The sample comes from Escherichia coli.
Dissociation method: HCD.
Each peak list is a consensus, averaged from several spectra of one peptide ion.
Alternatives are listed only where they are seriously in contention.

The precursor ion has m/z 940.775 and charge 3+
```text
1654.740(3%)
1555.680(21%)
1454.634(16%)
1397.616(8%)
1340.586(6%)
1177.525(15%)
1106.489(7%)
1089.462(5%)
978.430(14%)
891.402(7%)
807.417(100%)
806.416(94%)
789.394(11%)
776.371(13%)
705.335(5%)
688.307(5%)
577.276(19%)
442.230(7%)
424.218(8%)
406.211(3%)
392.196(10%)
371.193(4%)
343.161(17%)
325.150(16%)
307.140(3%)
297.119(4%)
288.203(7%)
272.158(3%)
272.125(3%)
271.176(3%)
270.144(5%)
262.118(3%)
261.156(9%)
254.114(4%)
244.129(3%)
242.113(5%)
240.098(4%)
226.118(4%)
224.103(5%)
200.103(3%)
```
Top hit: AFTAGTSVAATSTVTGGYAQSDAQGQMNK
Probability correct: 99%
Chemical formula: C117H186N34O45S
Monoisotopic mass: 2819.3032 Da
Matched intensity: 35%
Explained peaks: 261.156 = y2+, 392.196 = y3+, 577.276 = y5+, 705.335 = y6+, 776.371 = y7+, 891.402 = y8+, 978.430 = y9+, 1106.489 = y10+, 1177.525 = y11+, 1340.586 = y12+, 1397.616 = y13+, 1454.634 = y14+, 1555.680 = y15+, 1654.740 = y16+, 244.129 = y2-NH3+, 688.307 = y6-NH3+, 1089.462 = y10-NH3+, 200.103 = internal AQ